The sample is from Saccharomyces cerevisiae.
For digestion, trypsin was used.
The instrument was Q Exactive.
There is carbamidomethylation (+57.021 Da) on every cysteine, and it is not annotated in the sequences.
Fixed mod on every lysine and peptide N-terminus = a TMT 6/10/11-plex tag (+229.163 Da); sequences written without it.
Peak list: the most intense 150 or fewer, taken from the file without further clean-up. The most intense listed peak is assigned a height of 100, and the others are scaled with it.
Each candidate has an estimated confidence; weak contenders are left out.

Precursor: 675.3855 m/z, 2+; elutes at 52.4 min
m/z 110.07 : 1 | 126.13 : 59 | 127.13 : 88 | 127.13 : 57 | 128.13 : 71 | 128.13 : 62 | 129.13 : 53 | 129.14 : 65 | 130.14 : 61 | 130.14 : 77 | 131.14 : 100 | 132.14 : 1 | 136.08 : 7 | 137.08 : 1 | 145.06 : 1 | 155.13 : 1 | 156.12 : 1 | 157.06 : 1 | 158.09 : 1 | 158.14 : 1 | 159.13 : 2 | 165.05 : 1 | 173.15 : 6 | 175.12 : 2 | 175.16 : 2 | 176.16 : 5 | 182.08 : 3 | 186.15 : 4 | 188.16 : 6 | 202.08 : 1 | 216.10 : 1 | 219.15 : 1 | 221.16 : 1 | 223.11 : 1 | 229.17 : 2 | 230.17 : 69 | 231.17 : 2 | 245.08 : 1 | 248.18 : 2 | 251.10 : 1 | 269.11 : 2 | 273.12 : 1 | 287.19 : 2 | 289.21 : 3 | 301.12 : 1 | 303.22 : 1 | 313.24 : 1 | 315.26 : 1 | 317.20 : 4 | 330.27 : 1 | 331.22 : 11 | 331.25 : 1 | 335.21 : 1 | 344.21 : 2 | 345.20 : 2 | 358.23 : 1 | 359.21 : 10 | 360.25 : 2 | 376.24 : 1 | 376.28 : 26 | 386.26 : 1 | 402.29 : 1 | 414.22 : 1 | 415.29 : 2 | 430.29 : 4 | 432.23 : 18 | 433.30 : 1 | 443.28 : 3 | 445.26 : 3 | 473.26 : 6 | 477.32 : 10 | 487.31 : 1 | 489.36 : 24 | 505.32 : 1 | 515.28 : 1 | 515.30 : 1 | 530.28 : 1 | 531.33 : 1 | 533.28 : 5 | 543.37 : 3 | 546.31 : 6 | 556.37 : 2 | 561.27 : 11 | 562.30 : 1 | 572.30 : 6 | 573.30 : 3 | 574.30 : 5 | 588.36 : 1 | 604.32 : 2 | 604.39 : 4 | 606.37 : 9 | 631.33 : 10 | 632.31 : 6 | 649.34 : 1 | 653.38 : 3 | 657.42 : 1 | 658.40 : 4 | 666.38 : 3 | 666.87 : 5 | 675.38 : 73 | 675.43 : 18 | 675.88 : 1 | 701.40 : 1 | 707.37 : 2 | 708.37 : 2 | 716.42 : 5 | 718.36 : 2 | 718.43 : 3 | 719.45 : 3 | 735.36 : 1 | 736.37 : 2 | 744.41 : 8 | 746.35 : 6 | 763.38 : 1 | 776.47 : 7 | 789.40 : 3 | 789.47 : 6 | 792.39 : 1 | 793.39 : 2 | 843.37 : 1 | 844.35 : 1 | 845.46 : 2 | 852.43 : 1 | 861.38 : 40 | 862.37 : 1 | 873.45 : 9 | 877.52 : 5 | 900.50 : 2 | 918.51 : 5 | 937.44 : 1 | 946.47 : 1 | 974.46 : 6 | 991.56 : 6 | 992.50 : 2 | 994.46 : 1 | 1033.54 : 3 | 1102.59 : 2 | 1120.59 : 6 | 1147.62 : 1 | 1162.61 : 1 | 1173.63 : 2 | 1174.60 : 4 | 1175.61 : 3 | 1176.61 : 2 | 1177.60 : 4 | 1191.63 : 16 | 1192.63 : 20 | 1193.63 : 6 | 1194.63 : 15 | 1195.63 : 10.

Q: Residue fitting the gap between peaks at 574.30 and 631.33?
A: gap=57.03; residue=glycine (G); residue mass=57.02

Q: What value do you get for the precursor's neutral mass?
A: 1348.756 Da; that is (m/z − 1.00728) times 2.

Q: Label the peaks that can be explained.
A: 376.28 -> y1 +K, 477.32 -> y2 +T, 606.37 -> y3 +E, 719.45 -> y4 +I, 776.47 -> y5 +G, 877.52 -> y6 +T, 991.56 -> y7 +N, 359.21 -> b1 +E, 473.26 -> b2 +N, 574.30 -> b3 +T, 631.33 -> b4 +G, 744.41 -> b5 +I, 873.45 -> b6 +E, 588.36 -> y3-H2O, 331.22 -> a1, 445.26 -> a2, 546.31 -> a3, 716.42 -> a5, 845.46 -> a6, 666.38 -> precursor-H2O 2+, 666.87 -> precursor-NH3 2+, 273.12 -> internal-NTG, 230.17 -> intact tag, 126.13 -> reporter, 127.13 -> reporter, 127.13 -> reporter, 128.13 -> reporter, 128.13 -> reporter, 129.13 -> reporter, 129.14 -> reporter, 130.14 -> reporter, 130.14 -> reporter, 131.14 -> reporter, 132.14 -> reporter isotope, 231.17 -> intact tag isotope

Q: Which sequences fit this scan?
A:
#1 ENTGIETK (99%)